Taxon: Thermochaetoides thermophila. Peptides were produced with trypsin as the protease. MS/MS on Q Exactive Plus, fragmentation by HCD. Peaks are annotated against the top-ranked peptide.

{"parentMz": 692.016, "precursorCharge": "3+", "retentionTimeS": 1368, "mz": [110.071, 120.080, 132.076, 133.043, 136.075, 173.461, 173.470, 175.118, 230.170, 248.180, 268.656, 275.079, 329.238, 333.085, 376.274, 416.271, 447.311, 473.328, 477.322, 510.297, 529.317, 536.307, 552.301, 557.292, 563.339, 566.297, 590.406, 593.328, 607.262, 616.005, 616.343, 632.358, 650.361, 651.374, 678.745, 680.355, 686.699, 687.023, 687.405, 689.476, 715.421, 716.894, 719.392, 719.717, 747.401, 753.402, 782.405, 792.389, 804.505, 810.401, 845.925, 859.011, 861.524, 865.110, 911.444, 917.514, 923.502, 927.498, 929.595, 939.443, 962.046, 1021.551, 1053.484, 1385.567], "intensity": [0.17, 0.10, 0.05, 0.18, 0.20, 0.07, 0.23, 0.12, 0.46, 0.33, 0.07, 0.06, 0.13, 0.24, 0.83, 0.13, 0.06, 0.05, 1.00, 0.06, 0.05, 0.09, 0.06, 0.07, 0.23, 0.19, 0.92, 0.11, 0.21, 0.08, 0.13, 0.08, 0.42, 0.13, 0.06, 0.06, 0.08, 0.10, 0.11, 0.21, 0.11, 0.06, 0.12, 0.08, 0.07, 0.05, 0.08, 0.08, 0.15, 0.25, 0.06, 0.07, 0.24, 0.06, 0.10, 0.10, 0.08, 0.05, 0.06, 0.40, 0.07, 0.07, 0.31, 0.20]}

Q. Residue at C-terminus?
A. That is lysine (K).

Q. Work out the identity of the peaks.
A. 477.322 is y2, 590.406 is y3, 376.274 is y1, 230.170 is whole tag, 939.443 is b6, 1053.484 is b7, 810.401 is b5, 333.085 is C[+57.0215]GD internal, 861.524 is y6, 563.339 is b3, 689.476 is y4, 1385.567 is b10, 133.043 is Imm-C(cam), 804.505 is y5, 416.271 is b2, 329.238 is b1, 911.444 is a6, 120.080 is Imm-F, 782.405 is a5, 792.389 is b5-H2O, 632.358 is b4-H2O, 1021.551 is y7, 275.079 is NC[+57.0215] internal

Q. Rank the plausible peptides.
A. [+229.1629]-VSFSC[+57.0215]ENC[+57.0215]GDVLTK[+229.1629]
Certainty: 99%